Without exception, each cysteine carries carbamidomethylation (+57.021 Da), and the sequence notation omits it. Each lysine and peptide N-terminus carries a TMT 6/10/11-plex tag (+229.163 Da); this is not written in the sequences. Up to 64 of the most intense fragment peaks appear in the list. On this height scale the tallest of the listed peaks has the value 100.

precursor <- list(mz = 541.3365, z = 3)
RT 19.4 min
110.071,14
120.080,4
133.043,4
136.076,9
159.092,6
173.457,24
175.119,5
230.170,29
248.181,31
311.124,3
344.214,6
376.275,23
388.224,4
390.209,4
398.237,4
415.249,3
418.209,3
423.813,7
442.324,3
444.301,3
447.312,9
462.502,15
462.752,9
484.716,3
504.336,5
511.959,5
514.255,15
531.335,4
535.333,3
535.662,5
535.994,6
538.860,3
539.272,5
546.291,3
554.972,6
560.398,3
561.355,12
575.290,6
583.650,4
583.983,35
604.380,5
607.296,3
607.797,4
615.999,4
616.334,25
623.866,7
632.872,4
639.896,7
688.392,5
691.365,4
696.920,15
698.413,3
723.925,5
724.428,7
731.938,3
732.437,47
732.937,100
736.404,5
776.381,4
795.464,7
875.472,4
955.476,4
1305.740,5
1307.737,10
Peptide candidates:
#1 NAMTELKK (90%)
Modifications: only the fixed ones
Formula: C63[13C]12H131N14[15N]3O19S
Calculated monoisotopic mass: 1620.9841 Da
Mass error: +2.2 ppm
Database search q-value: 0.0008
Measured neutral mass: 1620.988 Da
Assigned peaks: 230.17 [intact tag], 376.28 [y(1)], 623.87 [b(7)++], 423.81 [y(3)++], 639.90 [y(7)++], 535.99 [parent-NH3+++ iso1], 344.21 [b(1)], 604.38 [y(6)++], 535.66 [parent-NH3+++], 776.38 [b(5)], 546.29 [b(3)], 535.33 [parent-H2O+++], 415.25 [b(2)], 538.86 [y(5)++]

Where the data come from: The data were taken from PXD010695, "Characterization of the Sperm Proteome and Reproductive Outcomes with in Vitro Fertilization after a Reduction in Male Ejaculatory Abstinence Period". The sample derives from Homo sapiens. Experimental condition: material: sperm from semen; clinical group: normal. The proteins had been digested by trypsin. Recorded with HCD fragmentation (instrument: Orbitrap Fusion).